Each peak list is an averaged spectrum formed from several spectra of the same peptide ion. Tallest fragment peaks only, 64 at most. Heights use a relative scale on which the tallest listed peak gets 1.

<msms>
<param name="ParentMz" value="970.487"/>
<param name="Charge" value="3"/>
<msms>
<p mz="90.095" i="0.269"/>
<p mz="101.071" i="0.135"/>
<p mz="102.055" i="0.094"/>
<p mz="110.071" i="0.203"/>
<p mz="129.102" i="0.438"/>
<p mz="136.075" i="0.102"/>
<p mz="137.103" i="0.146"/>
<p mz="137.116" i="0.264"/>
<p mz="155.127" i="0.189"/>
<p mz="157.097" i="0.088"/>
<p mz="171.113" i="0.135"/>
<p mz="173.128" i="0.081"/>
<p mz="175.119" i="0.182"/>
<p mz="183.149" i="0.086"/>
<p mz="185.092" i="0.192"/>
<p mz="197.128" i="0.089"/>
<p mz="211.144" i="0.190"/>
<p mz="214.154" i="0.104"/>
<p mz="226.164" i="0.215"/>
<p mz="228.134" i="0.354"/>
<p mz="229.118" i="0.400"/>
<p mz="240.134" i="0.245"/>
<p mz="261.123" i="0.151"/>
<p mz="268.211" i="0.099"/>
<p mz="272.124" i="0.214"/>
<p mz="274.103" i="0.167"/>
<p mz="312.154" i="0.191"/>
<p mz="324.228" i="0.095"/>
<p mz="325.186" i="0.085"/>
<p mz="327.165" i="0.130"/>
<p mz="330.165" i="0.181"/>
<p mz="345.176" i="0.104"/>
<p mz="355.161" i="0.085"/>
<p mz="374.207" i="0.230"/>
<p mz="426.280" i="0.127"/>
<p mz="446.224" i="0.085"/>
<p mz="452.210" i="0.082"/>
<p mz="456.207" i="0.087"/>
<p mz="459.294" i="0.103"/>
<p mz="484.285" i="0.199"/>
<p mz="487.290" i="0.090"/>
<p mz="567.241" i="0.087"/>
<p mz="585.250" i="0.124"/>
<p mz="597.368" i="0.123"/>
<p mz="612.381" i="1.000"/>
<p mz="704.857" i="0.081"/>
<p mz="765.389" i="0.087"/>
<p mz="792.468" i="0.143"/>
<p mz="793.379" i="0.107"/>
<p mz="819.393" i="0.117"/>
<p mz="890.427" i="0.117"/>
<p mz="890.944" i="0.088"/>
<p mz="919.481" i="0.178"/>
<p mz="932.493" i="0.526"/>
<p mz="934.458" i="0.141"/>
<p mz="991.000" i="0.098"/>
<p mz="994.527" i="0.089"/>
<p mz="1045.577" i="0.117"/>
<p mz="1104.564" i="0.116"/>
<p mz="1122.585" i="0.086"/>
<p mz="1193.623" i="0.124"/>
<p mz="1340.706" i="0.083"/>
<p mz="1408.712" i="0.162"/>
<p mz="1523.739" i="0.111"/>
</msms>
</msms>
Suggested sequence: VETTDGVVQLSGTVDSQAQSDR[Label:13C(6)15N(4)]AESIAK[Label:13C(6)15N(2)], 99%
Molecular formula: C106[13C]12H199N29[15N]6O49; Matched intensity: 34%; Backbone bonds with an ion: 15 of 27; Protein: Osmotically-inducible protein Y (osmY, P0AFH8); Organism: Escherichia coli; Residues whose order the peaks leave open: V1-E2, T4-V7, V8-Q9, G12-V14, S16-Q17, S20-D21, R22-E24, S25-I26
Ions assigned:
- 155.127: y1
- 226.164: y2
- 426.280: y4
- 792.468: y7
- 994.527: y9
- 1122.585: y10
- 1193.623: y11
- 1408.712: y13
- 704.857: y13++
- 1523.739: y14
- 890.944: y17++
- 934.458: y18++
- 991.000: y19++
- 1104.564: y21++
- 229.118: b2
- 330.165: b3
- 137.116: y1-H2O
- 312.154: b3-H2O
- 585.250: b6-H2O
- 272.124: internal-DGV
- 274.103: internal-TDG
- 345.176: internal-SGTV
- 101.071: imm. Q
- 102.055: imm. E

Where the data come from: This one is from Escherichia coli. Acquired with HCD fragmentation.